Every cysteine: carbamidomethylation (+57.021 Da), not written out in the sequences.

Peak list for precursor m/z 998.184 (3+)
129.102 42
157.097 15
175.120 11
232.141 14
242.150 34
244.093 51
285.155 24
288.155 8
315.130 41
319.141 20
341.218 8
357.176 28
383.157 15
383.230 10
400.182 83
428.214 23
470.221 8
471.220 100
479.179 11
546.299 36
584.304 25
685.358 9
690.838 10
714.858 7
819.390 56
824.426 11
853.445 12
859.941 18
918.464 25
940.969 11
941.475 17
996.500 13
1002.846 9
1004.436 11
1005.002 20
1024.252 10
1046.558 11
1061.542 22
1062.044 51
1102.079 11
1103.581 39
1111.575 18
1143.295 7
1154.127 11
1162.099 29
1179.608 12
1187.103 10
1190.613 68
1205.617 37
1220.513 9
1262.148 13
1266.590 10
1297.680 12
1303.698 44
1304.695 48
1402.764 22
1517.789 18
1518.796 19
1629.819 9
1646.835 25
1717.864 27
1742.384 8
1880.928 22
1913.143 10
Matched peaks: 129.102 a1; 157.097 b1; 175.120 y1; 232.141 y2; 242.150 internal LQ; 244.093 internal QD; 285.155 b2; 288.155 internal STV; 315.130 internal QDA; 341.218 internal VLQ; 383.157 b3-NH3; 400.182 b3; 428.214 internal QDAL; 471.220 b4; 479.179 internal YAED; 546.299 y5; 584.304 b5; 819.390 y8; 853.445 b8-H2O; 918.464 y9; 940.969 y18²⁺; 941.475 y18²⁺ M+1; 1005.002 y19²⁺; 1046.558 y10; 1061.542 y20²⁺; 1062.044 y20²⁺ M+1; 1102.079 y21-H2O²⁺; 1103.581 y11; 1190.613 y12; 1303.698 y13; 1304.695 y13 M+1; 1402.764 y14; 1517.789 y15; 1518.796 y15 M+1; 1629.819 y16-NH3; 1646.835 y16; 1717.864 y17; 1880.928 y18
Sequence: [Carbamyl]-IQDALSTVLQYAEDVLSGKVSADNTVGR, confident
Modifications: carbamylation on the N-terminus | Molecular formula: C127H210N36O47 | Share of listed intensity explained: 76% | Bonds covered: 21 of 27 | Protein's organism: Homo sapiens | Residues whose order the peaks leave open: S6-V8, S21-D23, N24-V26

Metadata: organism=Homo sapiens. The sample: clinical group: histologically normal; time: adult; material: natural killer cells; extract: basic reversed-phase peptide fractionation; method: basic reversed-phase fractionation, LTQ Orbitrap Elite; fraction: 17. The peptides result from digestion with trypsin. Precursor fragmentation: HCD.